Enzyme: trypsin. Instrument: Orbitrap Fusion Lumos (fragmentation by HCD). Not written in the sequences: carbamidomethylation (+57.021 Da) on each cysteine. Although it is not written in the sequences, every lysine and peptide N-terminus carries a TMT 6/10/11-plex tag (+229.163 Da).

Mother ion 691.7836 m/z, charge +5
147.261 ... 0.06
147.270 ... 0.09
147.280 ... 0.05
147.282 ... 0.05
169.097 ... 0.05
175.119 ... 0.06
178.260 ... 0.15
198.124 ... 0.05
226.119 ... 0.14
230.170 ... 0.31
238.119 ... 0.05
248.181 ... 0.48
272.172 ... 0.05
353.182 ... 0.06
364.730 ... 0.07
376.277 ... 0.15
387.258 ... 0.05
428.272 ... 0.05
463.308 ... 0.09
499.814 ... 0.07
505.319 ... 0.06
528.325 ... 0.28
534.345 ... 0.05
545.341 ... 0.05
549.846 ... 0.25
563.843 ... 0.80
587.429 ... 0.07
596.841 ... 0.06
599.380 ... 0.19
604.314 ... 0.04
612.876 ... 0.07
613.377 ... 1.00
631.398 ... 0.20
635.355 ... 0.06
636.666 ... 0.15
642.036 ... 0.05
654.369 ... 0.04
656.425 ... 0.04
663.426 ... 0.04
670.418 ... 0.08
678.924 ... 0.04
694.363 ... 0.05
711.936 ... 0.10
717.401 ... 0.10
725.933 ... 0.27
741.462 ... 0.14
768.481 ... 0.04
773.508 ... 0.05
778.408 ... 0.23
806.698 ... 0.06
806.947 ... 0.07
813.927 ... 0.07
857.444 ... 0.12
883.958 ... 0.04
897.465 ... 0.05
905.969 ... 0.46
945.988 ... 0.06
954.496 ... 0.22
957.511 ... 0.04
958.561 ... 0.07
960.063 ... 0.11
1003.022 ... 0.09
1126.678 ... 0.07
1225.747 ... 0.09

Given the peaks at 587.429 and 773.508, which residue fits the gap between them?
Gap 186.079: tryptophan (W), residue mass 186.079.

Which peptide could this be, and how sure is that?
KWPQGAVPQPPPSAPATTEVTTTPERPR (confidence 0.99)

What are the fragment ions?
internal AP (169.097); y1 (175.119); internal PQ-CO (198.124); internal PQ (226.119); intact tag (230.170); y2 (272.172); internal PPSA (353.182); b2++ (387.258); y3 (428.272); b4++ (499.814); b5++ (528.325); b6++ (563.843); b1 (587.429); y17+++ (604.314); b7++ (613.377); y18+++ (636.666); y5 (654.369); y12++ (694.363); b9++ (725.933); b2 (773.508); y14++ (778.408); y15++ (813.927); y16++ (857.444); y17++ (905.969); y18-NH3++ (945.988); y18++ (954.496); y8 (957.511); y19++ (1003.022); b6 (1126.678); b7 (1225.747)

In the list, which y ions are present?
y1, y2, y3, y5, y8, y12, y14, y15, y16, y17, y18 and y19.

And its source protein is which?
Multifunctional protein CAD (Cad, A0A9J7GDP4), residues 1811 to 1838; it is shared, with other genes numbering 1.